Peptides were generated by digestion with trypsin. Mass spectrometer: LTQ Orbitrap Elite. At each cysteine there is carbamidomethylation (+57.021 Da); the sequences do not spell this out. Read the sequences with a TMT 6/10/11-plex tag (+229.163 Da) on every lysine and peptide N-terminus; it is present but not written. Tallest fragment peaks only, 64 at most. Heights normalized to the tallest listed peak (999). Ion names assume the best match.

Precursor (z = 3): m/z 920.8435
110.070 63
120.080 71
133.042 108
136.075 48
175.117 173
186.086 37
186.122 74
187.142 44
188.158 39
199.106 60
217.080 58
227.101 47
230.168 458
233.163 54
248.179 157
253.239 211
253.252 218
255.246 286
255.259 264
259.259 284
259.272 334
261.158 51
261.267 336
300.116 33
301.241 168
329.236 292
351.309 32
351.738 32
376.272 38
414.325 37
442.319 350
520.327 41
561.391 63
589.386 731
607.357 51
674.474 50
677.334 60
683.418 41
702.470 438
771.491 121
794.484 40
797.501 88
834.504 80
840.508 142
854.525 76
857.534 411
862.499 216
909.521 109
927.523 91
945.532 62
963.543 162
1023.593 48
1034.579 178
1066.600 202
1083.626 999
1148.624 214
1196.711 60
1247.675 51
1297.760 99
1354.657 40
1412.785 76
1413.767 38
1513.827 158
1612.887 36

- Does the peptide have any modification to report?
  No modifications to list.

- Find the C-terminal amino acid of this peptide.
  R = arginine.

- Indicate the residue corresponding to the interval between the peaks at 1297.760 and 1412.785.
  That is a gap of 115.025, so it matches aspartate (D) (residue mass 115.027).

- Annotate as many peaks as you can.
  y1: 175.117
y5: 857.534
y7: 1083.626
y8: 1196.711
y9: 1297.760
y10: 1412.785
y11: 1513.827
y12: 1612.887
b1: 329.236
b2: 442.319
b3: 589.386
b4: 702.470
b5: 862.499
b6: 963.543
b7: 1034.579
b8: 1148.624
y5-NH3: 840.508
y7-NH3: 1066.600
b6-H2O: 945.532
a1: 301.241
a2: 414.325
a3: 561.391
a4: 674.474
a5: 834.504
int(AN): 186.086
int(PE-CO): 199.106
int(TD): 217.080
int(PE): 227.101
int(LF-CO): 233.163
int(LF): 261.158
int(PLKD): 683.418
int(PEPLKD): 909.521
imm(F): 120.080
imm(C(cam)): 133.042
cleaved tag: 230.168

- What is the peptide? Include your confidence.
  VLFICTANVTDTIPEPLKDR
Reliability: almost certain
Alternative assignments: -